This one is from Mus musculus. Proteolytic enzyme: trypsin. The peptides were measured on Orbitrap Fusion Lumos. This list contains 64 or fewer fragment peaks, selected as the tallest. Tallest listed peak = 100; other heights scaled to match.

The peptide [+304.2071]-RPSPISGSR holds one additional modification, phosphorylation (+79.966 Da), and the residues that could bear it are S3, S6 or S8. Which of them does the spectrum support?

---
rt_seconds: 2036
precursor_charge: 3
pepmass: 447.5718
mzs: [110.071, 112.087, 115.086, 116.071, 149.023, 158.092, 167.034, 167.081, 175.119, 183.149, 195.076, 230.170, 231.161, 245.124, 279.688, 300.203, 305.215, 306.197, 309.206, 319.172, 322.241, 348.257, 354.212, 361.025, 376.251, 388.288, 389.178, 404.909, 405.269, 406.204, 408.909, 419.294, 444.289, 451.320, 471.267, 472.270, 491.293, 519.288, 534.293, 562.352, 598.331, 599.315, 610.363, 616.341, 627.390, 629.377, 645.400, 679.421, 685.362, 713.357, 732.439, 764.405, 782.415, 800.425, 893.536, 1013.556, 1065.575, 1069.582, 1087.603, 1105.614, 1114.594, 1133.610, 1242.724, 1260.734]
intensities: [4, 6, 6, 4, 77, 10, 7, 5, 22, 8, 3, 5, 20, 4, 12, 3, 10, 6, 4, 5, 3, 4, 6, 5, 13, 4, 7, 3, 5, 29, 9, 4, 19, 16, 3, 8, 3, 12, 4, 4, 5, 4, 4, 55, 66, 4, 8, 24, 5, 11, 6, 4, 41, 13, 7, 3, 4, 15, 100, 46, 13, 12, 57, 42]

It sits on S3: [+304.2071]-RPS[+79.9663]PISGSR. When tested against y(4) at 406.204, y(5) at 519.288 and y(6) at 616.341, the placement at S3 holds and the placement at S6 does not. Take y(4) at 406.204, y(5) at 519.288 and y(6) at 616.341: this evidence fits S3 and not S8.

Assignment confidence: 99%
Peak labels:
112.09: immonium R-NH3
158.09: y(1)-NH3
175.12: y(1)
231.16: b(1)^2
245.12: y(2)-NH3
279.69: b(2)^2
305.22: cleaved tag
319.17: y(3)
389.18: y(4)-NH3
406.20: y(4)
491.29: b(7)-H3PO4^2
519.29: y(5)
598.33: y(6)-H2O
599.32: y(6)-NH3
616.34: y(6)
627.39: b(3)-H3PO4
685.36: y(7)-H3PO4
782.42: y(8)-H3PO4